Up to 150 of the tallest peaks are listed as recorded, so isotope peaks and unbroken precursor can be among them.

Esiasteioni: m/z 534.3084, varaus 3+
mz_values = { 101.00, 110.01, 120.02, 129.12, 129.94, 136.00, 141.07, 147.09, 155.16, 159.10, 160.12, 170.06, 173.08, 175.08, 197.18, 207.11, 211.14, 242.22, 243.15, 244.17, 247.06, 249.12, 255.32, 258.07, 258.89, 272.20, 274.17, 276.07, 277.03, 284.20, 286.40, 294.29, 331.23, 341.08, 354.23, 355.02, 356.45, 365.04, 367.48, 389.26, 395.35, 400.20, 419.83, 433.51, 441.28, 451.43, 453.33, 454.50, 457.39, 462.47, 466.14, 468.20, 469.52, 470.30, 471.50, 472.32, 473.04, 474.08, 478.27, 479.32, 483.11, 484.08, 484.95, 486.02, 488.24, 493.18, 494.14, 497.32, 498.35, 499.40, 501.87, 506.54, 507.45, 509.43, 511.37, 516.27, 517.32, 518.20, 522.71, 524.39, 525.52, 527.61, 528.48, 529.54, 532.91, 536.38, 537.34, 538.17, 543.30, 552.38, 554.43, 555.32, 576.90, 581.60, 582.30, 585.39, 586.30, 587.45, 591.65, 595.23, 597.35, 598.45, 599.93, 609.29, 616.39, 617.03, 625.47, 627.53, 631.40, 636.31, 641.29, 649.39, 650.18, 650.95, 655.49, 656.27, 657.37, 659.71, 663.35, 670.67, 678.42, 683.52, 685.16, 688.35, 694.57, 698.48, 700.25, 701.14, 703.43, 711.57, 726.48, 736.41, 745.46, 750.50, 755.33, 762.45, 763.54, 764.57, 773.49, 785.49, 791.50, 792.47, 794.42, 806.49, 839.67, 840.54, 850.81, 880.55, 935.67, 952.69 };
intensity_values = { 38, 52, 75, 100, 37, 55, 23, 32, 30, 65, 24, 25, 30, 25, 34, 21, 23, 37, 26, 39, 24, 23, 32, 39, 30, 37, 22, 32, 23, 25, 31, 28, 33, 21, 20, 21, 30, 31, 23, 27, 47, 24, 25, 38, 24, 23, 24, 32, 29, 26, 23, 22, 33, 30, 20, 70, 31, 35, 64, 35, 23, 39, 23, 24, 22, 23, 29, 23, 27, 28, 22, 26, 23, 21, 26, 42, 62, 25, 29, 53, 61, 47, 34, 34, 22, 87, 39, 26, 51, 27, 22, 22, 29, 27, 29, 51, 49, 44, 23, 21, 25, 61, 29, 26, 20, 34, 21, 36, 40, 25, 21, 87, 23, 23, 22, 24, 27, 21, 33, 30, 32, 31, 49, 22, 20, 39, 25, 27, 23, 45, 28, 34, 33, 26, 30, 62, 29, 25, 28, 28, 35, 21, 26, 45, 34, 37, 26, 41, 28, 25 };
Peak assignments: y1 at 147.09, y2 at 294.29, y4 at 479.32, y5 at 536.38, y6 at 649.39, y7 at 762.45, y11^2 at 616.39, b2 at 242.22, b5 at 598.45, b6 at 711.57, b6^2 at 356.45, b7 at 839.67, b8 at 952.69, y6-18 at 631.40, b4-18 at 451.43, y5 13C at 537.34, y7 13C at 763.54
Possible identities:
1. LKQVELQLLGNAM[+15.9949]K	confident
PTMs: oxidation on M13
Calculated monoisotopic mass: 1599.9018 Da
Intensity explained: 15%
Backbone bonds with an ion: 10 of 13
Species: Toxoplasma gondii
Measured neutral mass: 1599.903 Da

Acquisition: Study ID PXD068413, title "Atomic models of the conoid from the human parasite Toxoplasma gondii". The sample analysed here came from Toxoplasma gondii. Enzyme: trypsin. Mass spectrometer used: Orbitrap Eclipse. Expect fragment mass errors of up to 0.5 m/z.